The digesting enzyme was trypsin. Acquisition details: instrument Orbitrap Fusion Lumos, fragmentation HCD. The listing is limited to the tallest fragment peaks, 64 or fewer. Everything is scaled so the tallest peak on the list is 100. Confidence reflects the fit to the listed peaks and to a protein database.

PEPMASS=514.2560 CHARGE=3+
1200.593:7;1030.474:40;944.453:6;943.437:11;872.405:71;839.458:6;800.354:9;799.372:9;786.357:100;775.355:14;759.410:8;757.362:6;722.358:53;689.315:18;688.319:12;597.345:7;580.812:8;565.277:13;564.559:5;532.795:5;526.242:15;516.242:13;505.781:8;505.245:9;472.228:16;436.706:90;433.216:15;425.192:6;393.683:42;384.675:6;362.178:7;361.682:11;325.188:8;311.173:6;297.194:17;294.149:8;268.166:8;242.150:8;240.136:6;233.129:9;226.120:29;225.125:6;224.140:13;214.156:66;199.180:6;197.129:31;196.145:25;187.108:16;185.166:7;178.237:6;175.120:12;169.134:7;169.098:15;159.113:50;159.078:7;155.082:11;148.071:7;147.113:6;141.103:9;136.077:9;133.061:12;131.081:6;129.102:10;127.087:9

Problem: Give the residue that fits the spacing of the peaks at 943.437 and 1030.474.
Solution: A gap of 87.037 fits serine (S), residue mass 87.032.

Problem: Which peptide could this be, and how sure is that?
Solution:
- SVGPAVSAPSGGHFDR, 0.99

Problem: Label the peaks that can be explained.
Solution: y1 175.120, y6 688.319, y7 775.355, y8 872.405, y8++ 436.706, y9 943.437, y9++ 472.228, y10 1030.474, y11++ 565.277, y13+++ 433.216, b2 187.108, b2-H2O 169.098, b3-H2O 226.120, a2 159.113, PAV internal 268.166, VGPA internal 325.188